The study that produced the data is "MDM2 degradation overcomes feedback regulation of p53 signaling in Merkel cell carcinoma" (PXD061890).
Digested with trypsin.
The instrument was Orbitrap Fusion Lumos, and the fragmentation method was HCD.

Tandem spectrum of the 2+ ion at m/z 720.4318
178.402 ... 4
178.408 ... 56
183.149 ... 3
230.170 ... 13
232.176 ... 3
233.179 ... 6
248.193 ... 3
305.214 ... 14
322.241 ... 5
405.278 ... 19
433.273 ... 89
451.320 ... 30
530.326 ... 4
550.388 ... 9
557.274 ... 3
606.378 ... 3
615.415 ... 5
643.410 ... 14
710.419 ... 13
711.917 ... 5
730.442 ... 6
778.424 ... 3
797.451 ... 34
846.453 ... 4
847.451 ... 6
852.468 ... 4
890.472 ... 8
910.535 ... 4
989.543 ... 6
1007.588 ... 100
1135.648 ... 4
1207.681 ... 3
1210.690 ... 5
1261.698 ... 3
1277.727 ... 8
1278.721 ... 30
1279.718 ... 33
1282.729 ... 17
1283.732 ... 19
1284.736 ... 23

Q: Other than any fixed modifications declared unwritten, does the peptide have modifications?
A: Yes (a TMTpro tag on the N-terminus, carbamidomethylation on C5 and a TMTpro tag on K7).

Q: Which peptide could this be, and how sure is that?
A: [TMTpro]-QPISC[Carbamidomethyl]VK[TMTpro] (confident, 99%)

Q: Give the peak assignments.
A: y6 at 1007.588, b1 at 433.273, y4 at 797.451, y1 at 451.320, a1 at 405.278, b3 at 643.410, tag ion at 305.214, y3 at 710.419, y2 at 550.388, b5 at 890.472, b6 at 989.543, b4 at 730.442, a3 at 615.415, prec-NH3(2+) at 711.917, y5 at 910.535, b2 at 530.326, PISC[Carbamidomethyl]V internal at 557.274

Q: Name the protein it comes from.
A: MKI67 FHA domain-interacting nucleolar phosphoprotein (NIFK, Q9BYG3), residues 265 to 271.